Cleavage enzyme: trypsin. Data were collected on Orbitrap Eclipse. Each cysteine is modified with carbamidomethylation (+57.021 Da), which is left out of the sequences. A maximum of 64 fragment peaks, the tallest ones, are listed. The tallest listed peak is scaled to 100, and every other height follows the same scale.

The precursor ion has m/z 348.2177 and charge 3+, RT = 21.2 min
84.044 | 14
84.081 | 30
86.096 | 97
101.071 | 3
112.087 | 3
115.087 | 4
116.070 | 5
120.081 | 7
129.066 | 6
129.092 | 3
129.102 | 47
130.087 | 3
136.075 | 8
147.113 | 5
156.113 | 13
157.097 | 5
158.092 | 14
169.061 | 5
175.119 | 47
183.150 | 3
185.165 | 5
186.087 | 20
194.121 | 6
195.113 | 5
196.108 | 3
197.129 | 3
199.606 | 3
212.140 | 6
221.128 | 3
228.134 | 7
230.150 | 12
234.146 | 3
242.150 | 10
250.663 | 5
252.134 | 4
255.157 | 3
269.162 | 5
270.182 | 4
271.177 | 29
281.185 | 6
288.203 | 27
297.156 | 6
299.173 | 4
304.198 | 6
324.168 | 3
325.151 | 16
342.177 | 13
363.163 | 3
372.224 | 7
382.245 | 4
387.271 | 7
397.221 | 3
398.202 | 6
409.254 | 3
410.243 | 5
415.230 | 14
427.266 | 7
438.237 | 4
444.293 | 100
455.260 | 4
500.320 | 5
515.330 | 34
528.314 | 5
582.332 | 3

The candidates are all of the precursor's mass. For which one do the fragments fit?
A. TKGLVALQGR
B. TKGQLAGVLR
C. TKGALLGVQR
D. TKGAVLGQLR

The answer is B.

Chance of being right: 0.98
What each peak is: y1 = 175.119 | y2 = 288.203 | y3 = 387.271 | y4 = 444.293 | y5 = 515.330 | b2 = 230.150 | b4 = 415.230 | b5 = 528.314 | y1-NH3 = 158.092 | y2-NH3 = 271.177 | y4-NH3 = 427.266 | b2-H2O = 212.140 | b3-H2O = 269.162 | b4-H2O = 397.221 | b4-NH3 = 398.202 | b4-NH3 2+ = 199.606 | a5 = 500.320 | AG internal = 129.066 | GV-CO internal = 129.102 | GV internal = 157.097 | GQ internal = 186.087 | AGV internal = 228.134 | QL internal = 242.150 | GVL internal = 270.182 | GQL internal = 299.173 | imm. Q-NH3 = 84.044 | imm. K-NH3 = 84.081 | imm. L/I = 86.096 | imm. Q = 101.071 | imm. R-NH3 = 112.087